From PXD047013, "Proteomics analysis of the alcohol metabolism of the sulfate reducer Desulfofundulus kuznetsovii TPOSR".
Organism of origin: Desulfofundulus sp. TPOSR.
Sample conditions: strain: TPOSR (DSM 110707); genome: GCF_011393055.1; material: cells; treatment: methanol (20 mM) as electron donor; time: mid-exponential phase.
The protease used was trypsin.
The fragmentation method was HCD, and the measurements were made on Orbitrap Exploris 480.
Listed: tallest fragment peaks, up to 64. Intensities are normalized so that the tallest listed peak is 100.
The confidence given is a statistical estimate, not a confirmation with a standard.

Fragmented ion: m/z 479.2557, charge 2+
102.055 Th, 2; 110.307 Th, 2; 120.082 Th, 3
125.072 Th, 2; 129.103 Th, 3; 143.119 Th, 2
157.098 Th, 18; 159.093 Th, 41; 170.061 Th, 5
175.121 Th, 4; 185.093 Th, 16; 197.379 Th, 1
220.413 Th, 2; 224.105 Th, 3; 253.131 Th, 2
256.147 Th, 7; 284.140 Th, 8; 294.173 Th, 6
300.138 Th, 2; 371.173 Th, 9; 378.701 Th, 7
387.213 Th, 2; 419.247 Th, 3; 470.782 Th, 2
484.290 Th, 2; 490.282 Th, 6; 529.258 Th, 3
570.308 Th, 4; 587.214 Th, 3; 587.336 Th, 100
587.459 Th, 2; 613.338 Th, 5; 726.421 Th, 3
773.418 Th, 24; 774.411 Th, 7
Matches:
  SPWPAMLR (0.99)
PTMs: none
Elemental formula: C44H68N12O10S
Mass error: +6.9 ppm
Backbone bonds with an ion: 5 of 7
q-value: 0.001
Precursor neutral mass: 956.497 Da
Order not shown by the fragments: S1-P2, M6-L7
Fragment matches:
* 175.121 = y1
* 419.247 = y3
* 490.282 = y4
* 587.336 = y5
* 294.173 = y5^2
* 773.418 = y6
* 387.213 = y6^2
* 185.093 = b2
* 371.173 = b3
* 570.308 = y5-NH3
* 378.701 = y6-NH3^2
* 157.098 = a2
* 256.147 = int PW-CO
* 284.140 = int PW
* 300.138 = int PAM
* 159.093 = immonium W